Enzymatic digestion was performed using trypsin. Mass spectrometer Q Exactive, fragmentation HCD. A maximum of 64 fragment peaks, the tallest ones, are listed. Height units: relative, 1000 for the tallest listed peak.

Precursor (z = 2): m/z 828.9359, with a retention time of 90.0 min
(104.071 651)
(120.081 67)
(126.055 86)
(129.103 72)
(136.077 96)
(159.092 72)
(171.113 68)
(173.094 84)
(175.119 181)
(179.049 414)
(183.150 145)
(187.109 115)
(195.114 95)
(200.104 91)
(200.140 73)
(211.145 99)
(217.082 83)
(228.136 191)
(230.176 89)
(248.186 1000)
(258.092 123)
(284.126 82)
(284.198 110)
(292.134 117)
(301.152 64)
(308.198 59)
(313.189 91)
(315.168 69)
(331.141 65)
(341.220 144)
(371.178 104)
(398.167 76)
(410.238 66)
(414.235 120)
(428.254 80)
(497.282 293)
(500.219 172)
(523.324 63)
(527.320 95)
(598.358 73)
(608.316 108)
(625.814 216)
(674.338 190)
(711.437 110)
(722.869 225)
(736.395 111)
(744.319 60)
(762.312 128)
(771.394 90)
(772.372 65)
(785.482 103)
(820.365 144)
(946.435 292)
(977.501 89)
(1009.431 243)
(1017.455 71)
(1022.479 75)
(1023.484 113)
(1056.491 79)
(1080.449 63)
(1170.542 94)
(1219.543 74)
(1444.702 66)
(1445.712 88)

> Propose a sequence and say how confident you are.
VSGGIILAPEGINGSIC(+57.02) (confidence 99%)

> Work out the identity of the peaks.
179.05: y1 +C(+57.02)
292.13: y2 +I
946.44: y9
1017.46: y10 +A
187.11: b2 +VS
301.15: b4 +GG
414.24: b5 +I
527.32: b6 +I
711.44: b8 +LA

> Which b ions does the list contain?
b2, b4, b5, b6 and b8.